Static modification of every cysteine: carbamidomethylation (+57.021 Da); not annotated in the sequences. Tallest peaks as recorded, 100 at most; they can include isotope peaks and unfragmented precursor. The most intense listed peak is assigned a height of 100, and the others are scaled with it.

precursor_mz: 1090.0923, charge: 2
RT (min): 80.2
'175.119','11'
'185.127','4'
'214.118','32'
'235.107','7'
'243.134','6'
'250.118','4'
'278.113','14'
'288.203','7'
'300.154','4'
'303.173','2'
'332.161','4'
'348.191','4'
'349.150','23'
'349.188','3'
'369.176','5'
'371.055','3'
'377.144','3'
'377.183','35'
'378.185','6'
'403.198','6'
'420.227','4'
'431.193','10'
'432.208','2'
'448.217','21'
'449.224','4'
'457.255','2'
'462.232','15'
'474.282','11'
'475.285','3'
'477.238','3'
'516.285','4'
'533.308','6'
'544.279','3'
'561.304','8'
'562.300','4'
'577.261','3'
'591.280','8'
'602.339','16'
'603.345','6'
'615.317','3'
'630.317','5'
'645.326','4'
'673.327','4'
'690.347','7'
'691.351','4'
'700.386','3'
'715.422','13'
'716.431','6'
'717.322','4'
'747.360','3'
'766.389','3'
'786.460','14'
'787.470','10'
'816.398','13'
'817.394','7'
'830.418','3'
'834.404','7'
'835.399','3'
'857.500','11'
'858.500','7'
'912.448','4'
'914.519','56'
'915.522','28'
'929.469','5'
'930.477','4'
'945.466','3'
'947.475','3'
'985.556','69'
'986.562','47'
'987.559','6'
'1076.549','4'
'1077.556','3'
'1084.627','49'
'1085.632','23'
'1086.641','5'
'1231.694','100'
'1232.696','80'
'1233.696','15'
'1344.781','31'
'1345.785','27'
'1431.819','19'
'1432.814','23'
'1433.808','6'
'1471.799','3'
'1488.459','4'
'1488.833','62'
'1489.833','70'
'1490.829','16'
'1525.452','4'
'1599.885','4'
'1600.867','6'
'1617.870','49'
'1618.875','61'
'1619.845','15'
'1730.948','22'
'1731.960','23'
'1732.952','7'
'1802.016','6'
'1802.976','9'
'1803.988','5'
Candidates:
1. VNYALEGSIFVAGAAIQWLR via the M+1 peak: 0.90
Modifications: none
Monoisotopic mass: 2177.1633 Da
Matched intensity: 92%
Backbone bonds with an ion: 18 of 19
Residues whose order the peaks leave open: V1-N2
Peak annotations:
y1	175.119
int AL	185.127
b2	214.118
int YA	235.107
int LE	243.134
int NY-CO	250.118
int NY	278.113
y2	288.203
int LEG	300.154
int YAL	348.191
int NYA	349.150
a3	349.188
b3	377.183
b3 13C	378.185
a4	420.227
b4-NH3	431.193
b4	448.217
b4 13C	449.224
y3-NH3	457.255
int NYAL	462.232
y3	474.282
y3 13C	475.285
a5	533.308
b5-NH3	544.279
b5	561.304
y4	602.339
y4 13C	603.345
b6-NH3	673.327
b6	690.347
b6 13C	691.351
y5	715.422
y5 13C	716.431
b7	747.360
y6	786.460
y6 13C	787.470
b8-H2O	816.398
b8-H2O 13C	817.394
b8	834.404
y7	857.500
y7 13C	858.500
y8	914.519
y8 13C	915.522
b9-H2O	929.469
b9-H2O 13C	930.477
b9	947.475
y9	985.556
y9 13C	986.562
y9 13C2	987.559
b10-H2O	1076.549
b10-H2O 13C	1077.556
y10	1084.627
y10 13C	1085.632
y10 13C2	1086.641
y11	1231.694
y11 13C	1232.696
y11 13C2	1233.696
y12	1344.781
y12 13C	1345.785
y13	1431.819
y13 13C	1432.814
y13 13C2	1433.808
y14-NH3	1471.799
y14	1488.833
y14 13C	1489.833
y14 13C2	1490.829
y15-H2O	1599.885
y15-NH3	1600.867
y15	1617.870
y15 13C	1618.875
y16	1730.948
y16 13C	1731.960
y16 13C2	1732.952
y17	1802.016

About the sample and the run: Organisms in this study: Anaerostipes caccae and Pseudoramibacter alactolyticus. Conditions of this sample: material: cells; time: mid-exponential phase. Enzyme used for proteolysis: trypsin. MS2 spectra: HCD, acquired on Q Exactive.